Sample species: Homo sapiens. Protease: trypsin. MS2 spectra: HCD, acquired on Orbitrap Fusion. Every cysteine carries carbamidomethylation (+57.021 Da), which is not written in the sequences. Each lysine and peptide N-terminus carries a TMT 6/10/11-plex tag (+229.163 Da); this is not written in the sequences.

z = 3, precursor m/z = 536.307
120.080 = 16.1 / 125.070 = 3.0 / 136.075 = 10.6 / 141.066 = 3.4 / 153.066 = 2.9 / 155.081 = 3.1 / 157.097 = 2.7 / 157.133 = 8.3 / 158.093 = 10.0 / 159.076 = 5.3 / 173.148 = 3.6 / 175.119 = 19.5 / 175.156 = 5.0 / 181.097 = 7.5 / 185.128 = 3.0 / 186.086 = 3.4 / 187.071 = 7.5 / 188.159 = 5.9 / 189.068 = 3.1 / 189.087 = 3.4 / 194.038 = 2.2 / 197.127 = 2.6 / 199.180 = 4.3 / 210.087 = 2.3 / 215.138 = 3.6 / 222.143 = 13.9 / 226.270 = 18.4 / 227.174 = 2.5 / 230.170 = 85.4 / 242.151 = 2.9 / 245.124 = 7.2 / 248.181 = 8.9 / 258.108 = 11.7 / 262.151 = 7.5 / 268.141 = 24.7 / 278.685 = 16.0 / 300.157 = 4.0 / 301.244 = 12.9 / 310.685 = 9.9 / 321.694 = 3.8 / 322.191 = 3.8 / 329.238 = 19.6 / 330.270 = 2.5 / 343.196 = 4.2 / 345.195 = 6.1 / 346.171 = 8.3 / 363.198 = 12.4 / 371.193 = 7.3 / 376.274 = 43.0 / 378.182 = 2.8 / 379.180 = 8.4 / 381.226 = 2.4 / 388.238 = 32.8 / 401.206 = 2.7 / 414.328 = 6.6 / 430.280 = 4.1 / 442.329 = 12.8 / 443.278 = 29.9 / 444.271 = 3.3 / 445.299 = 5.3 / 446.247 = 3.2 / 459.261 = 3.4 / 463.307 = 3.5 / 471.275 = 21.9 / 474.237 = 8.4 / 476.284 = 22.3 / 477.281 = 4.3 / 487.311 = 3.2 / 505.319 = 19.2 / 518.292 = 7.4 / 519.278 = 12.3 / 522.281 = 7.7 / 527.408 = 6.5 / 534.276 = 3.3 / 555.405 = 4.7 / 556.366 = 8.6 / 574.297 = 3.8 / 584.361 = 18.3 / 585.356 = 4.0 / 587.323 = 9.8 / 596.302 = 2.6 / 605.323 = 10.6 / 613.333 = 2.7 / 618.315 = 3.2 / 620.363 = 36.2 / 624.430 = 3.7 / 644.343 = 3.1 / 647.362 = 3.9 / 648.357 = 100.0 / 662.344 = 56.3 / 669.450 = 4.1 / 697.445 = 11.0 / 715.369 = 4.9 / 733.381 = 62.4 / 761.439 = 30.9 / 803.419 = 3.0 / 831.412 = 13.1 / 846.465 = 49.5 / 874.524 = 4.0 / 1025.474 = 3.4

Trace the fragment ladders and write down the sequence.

The uncharged mass of the precursor at m/z 536.307 (3+) is 1605.899 Da.

y ladder as read from the C-terminus, with water plus a proton (19.018) as the base:
y1 175.119: +156.101 = R
y2 262.151: +87.032 = S
y3 363.198: +101.047 = T
y4 476.284: +113.086 = L/I
y5 605.323: +129.039 = E
y6 662.344: +57.021 = G
y7 733.381: +71.037 = A
y8 846.465: +113.084 = L/I
Remaining mass between the last y ion and MH+: 760.44 = residues left unassigned

The b-ion series, read from the N-terminus, with a start of 1.007 (one proton):
b2 388.238: +387.231 = a gap that may be A + S, or G + T, after taking off the terminal +229.16 (this step gives no order)
b4 648.357: +260.119 = a gap that may be L/I + M(+15.99), or P + Y (this step gives no order)
b5 761.439: +113.082 = L/I
b6 874.524: +113.085 = L/I

Result: [gap 387.231][gap 260.119]LLAGELTSR, incomplete where a mass is shown. L = Leu or Ile.

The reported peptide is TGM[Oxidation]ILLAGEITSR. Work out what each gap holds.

- [TMT6plex]-TG: calculated 387.232, observed 387.231
- M[Oxidation]I: calculated 260.119, observed 260.119
Total: 1605.896 Da calculated, 1605.899 Da from the precursor.

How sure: almost certain, 99%
Fragment ions:
b4: 648.357
intact tag: 230.170
y7: 733.381
y6: 662.344
y8: 846.465
a4: 620.363
b2: 388.238
b5: 761.439
y4: 476.284
y9-H2O^2: 471.275
y1: 175.119
b4-CH4SO: 584.361
y3: 363.198
int(AGE): 258.108
b5-CH4SO: 697.445
y5: 605.323
y1-NH3: 158.093
int(LA-CO): 157.133
y3-NH3: 346.171
int(GE): 187.071
y2: 262.151
int(LAGE): 371.193
y2-NH3: 245.124
int(GE-CO): 159.076
y7-H2O: 715.369
int(IL-CO): 199.180
b6: 874.524
int(GEI): 300.157
int(IT): 215.138
int(TS): 189.087
int(LA): 185.128
int(LAG): 242.151
int(IT-H2O): 197.127
int(IL): 227.174